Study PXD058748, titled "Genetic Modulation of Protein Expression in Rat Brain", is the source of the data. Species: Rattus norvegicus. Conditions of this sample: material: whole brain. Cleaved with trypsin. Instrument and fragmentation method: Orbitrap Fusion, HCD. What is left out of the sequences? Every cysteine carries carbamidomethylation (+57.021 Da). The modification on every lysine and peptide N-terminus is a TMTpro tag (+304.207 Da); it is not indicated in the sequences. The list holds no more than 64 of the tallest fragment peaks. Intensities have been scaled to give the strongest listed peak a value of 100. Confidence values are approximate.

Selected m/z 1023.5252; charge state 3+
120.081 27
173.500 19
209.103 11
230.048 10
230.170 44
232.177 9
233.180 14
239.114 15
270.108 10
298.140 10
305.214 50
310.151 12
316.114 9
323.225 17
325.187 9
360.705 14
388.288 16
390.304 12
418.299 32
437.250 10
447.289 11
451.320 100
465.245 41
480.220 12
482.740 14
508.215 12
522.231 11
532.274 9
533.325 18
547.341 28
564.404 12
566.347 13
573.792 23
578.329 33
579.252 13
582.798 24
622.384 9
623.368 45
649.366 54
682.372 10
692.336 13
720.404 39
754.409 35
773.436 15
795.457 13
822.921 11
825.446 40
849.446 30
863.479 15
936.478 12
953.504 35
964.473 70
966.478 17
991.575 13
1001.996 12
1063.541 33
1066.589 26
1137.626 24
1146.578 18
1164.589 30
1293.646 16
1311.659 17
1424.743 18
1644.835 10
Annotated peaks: 451.320: y1, 964.473: b6, 649.366: b3, 305.214: cleaved tag, 623.368: y3, 465.245: b1, 825.446: y5, 720.404: b4, 953.504: y6, 754.409: y4, 578.329: b2, 1063.541: b7, 849.446: b5, 1164.589: b8, 120.081: imm F, 1066.589: y7, 1137.626: y8, 1146.578: b8-18, 1424.743: b10, 966.478: b15^2+, 1311.659: b9, 1293.646: b9-18, 239.114: int. TH, 566.347: y2, 1001.996: b16^2+, 310.151: int. THA, 936.478: y6-17, 522.231: int. PDTHA, 822.921: y13^2+, 209.103: int. HA, 270.108: int. GPD, 1644.835: y13, 437.250: a1, 316.114: int. AED
Proposed peptide: CLAAEDVTFIGPDTHAIQAMGDK, probability 99%
PTMs: only the fixed ones | Elemental formula: C121[13C]14H216N30[15N]4O42S2 | Backbone bonds with an ion: 18 of 22 | Measured neutral mass: 3067.554 Da